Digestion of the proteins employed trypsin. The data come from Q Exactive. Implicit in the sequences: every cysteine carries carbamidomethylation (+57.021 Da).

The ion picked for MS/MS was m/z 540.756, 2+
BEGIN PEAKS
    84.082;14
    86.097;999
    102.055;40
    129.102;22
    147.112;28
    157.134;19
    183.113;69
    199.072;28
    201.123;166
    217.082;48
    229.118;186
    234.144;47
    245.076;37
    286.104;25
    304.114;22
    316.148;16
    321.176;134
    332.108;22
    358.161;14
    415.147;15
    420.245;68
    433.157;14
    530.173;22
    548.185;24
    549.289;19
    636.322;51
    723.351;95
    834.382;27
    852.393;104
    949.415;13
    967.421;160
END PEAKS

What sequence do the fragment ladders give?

The precursor sits at m/z 540.756 with charge 2+, so the neutral mass is 1079.497 Da.

y ladder, read from the C-terminal end, beginning with water plus a proton (19.018):
y1 147.112: +128.094 = K
y2 234.144: +87.032 = S
y3 321.176: +87.032 = S
y4 420.245: +99.069 = V
y5 549.289: +129.044 = E
y6 636.322: +87.033 = S
y7 723.351: +87.029 = S
y8 852.393: +129.042 = E
y9 967.421: +115.028 = D
Final y -> MH+: 113.08 = L/I

For the b series, read from the N-terminus and start from a proton (1.007):
b2 229.118: +228.111 = a gap that could be D + L/I, or E + V, or M + P
b3 358.161: +129.043 = E

IDESSEVSSK is the matched peptide, and its calculated mass is 1079.498 Da. The mass differences alone cannot distinguish L from I.

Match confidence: 0.99
Identified fragments: [(147.11, "y1"), (234.14, "y2"), (321.18, "y3"), (420.25, "y4"), (549.29, "y5"), (636.32, "y6"), (723.35, "y7"), (852.39, "y8"), (967.42, "y9"), (229.12, "b2"), (358.16, "b3"), (129.10, "y1-H2O"), (834.38, "y8-H2O"), (949.42, "y9-H2O"), (201.12, "a2"), (199.07, "int. ES-H2O"), (217.08, "int. ES"), (245.08, "int. DE"), (286.10, "int. ESS-H2O"), (304.11, "int. ESS"), (316.15, "int. SEV"), (332.11, "int. DES"), (433.16, "int. ESSE"), (84.08, "imm. K-NH3"), (86.10, "imm. L/I"), (102.06, "imm. E")]